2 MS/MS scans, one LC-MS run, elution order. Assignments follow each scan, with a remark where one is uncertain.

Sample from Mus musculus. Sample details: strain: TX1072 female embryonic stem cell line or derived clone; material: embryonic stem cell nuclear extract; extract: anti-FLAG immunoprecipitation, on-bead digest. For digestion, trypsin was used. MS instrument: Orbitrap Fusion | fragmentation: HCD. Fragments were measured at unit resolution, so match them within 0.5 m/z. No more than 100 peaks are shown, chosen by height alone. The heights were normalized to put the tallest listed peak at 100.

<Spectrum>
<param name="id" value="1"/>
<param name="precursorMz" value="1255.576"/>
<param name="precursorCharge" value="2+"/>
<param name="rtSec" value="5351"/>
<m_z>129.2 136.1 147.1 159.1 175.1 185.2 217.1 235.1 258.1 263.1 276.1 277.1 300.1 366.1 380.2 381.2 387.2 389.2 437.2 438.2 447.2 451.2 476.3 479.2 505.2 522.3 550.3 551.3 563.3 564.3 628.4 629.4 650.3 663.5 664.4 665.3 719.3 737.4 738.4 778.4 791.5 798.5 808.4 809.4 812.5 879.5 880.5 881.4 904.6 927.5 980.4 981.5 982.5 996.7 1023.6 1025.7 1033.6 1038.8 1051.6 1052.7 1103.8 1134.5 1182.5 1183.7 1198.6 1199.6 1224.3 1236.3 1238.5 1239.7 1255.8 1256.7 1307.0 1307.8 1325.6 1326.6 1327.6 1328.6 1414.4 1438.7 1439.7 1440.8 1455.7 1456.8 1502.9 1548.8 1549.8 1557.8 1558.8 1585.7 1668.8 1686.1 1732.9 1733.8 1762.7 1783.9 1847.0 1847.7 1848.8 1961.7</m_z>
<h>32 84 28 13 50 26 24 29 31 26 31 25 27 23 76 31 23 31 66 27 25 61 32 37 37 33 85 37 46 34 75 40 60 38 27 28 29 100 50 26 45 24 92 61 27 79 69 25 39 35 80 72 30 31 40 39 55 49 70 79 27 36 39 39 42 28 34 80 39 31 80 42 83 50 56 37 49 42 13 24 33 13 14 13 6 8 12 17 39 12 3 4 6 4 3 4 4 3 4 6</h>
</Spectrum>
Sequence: LCYVALDFEQ[+0.9840]EM[+15.9949]ATAASSSSLEK
ID confidence: 65%
Also possible: LCYVALDFEQEM[+15.9949]ATAASSSSLEK picked at isotope +1 20%
The extra dalton could be deamidation or an isotope peak.
Fragment annotation, assuming the first: 129.2 y1-H2O+ | 136.1 imm Y | 147.1 y1+ | 217.1 b2+ | 276.1 y2+ | 380.2 b3+ | 389.2 y3+ | 451.2 a4+ | 476.3 y4+ | 479.2 b4+ | 522.3 a5+ | 550.3 b5+ | 551.3 b5+ isotope | 563.3 y5+ | 650.3 y6+ | 663.5 b6+ | 719.3 y7-H2O+ | 737.4 y7+ | 738.4 y7+ isotope | 778.4 b7+ | 808.4 y8+ | 809.4 y8+ isotope | 879.5 y9+ | 980.4 y10+ | 1051.6 y11+ | 1198.6 y12+ | 1199.6 y12+ isotope | 1327.6 y13+ | 1328.6 y13+ isotope | 1438.7 y14-H2O+ | 1585.7 y15+ | 1732.9 y16+ | 1733.8 y16+ isotope | 1847.7 y17+ | 1848.8 y17+ isotope

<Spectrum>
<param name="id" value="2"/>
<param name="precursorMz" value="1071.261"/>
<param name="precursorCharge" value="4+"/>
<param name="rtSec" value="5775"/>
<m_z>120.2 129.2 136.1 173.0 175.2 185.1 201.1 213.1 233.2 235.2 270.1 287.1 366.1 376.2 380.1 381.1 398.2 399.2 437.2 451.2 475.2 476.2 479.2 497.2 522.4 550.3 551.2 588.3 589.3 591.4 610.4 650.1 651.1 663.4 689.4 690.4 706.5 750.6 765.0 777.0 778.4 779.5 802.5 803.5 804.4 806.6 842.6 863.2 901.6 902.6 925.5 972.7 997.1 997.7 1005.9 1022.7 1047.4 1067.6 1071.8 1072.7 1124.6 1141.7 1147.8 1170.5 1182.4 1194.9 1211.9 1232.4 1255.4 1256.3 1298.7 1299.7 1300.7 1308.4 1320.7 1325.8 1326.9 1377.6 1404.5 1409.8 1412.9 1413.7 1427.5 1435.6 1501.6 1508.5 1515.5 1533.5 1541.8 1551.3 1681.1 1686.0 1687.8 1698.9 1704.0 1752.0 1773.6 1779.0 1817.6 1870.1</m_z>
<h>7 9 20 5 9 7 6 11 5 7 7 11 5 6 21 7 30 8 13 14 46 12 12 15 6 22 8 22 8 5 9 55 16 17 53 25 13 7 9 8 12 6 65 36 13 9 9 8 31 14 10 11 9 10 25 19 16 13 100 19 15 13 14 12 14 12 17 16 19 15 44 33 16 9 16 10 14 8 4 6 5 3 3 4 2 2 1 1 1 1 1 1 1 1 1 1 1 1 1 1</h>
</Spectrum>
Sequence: LCYVALDFEQEM[+15.9949]ATAASSSSLEKSYELPDGQVITIGNER picked at isotope +1
ID confidence: 85%
Also possible: none found
Order not fixed by the main ion series: L1-Y3, E9-A16, S20-E26, P28-Q31, G36-E38
Fragment annotation: 120.2 imm F | 136.1 imm Y | 175.2 y1+ | 287.1 y2-NH3+ | 380.1 b3+ | 381.1 b3+ isotope | 451.2 a4+ or y8++ | 475.2 y4+ | 476.2 y4+ isotope | 479.2 b4+ | 550.3 b5+ | 551.2 b5+ isotope | 588.3 y5+ | 589.3 y5+ isotope | 650.1 y12++ | 663.4 b6+ | 689.4 y6+ | 690.4 y6+ isotope | 706.5 y13++ | 778.4 b7+ | 779.5 b7+ isotope | 802.5 y7+ | 803.5 y7+ isotope | 901.6 y8+ | 902.6 y8+ isotope | 925.5 b8+ | 1124.6 y20++ | 1182.4 b22++ or b10+ | 1211.9 y22++ | 1255.4 y23++ | 1298.7 y12+ | 1299.7 y12+ isotope | 1427.5 b26-NH3++ | 1435.6 b26++ | 1501.6 a13+